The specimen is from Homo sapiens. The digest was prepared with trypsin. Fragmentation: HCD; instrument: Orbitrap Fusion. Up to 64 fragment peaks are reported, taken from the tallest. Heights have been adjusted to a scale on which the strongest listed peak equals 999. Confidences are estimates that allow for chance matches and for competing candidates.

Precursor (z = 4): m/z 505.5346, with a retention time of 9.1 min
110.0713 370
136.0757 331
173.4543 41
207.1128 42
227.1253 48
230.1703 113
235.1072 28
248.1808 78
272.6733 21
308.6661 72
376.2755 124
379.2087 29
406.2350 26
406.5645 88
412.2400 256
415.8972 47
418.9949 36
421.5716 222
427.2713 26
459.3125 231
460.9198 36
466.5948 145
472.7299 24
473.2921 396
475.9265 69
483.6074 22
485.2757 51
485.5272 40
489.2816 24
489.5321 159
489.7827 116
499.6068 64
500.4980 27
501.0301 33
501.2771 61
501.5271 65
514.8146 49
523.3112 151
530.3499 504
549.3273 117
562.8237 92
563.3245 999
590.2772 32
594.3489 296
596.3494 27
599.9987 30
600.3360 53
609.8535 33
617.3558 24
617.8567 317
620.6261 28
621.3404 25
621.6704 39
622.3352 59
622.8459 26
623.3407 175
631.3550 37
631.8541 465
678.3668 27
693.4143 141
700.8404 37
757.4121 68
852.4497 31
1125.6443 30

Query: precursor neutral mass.
It is 2018.109 Da, since (m/z − 1.00728) × 4 gives that value.

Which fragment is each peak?
y1 +K(+229.16) = 376.2755, y2 +M(+15.99) = 523.3112, y3 +A = 594.3489, y4 +Y = 757.4121, y4(2+) = 379.2087, b3(2+) +(+229.16)-HK(+229.16)E = 427.2713, b6 +TGN = 1125.6443, b6(2+) = 563.3245, b7(2+) +H = 631.8541, b7(3+) = 421.5716, b8(3+) +Y = 475.9265, b9(3+) +A = 499.6068, y2-CH4SO = 459.3125, y3-CH4SO = 530.3499, y4-CH4SO = 693.4143, b7-H2O(2+) = 622.8459, b7-NH3(2+) = 623.3407, prec-CH4SO(4+) = 489.5321, prec-H2O(4+) = 501.0301, prec-NH3(4+) = 501.2771, internal YA-CO = 207.1128, internal YA = 235.1072, imm(H) = 110.0713, imm(Y) = 136.0757, whole tag = 230.1703, prec-CH4SO(4+) 13C = 489.7827, prec-NH3(4+) 13C = 501.5271

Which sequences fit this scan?
(+229.16)-HK(+229.16)ETGNHYAM(+15.99)K(+229.16), 90%

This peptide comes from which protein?
cAMP-dependent protein kinase catalytic subunit alpha (PRKACA, P17612), residues 63 to 73.

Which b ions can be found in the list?
b3, b6, b7, b8 and b9.

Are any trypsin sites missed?
1 altogether: after K2.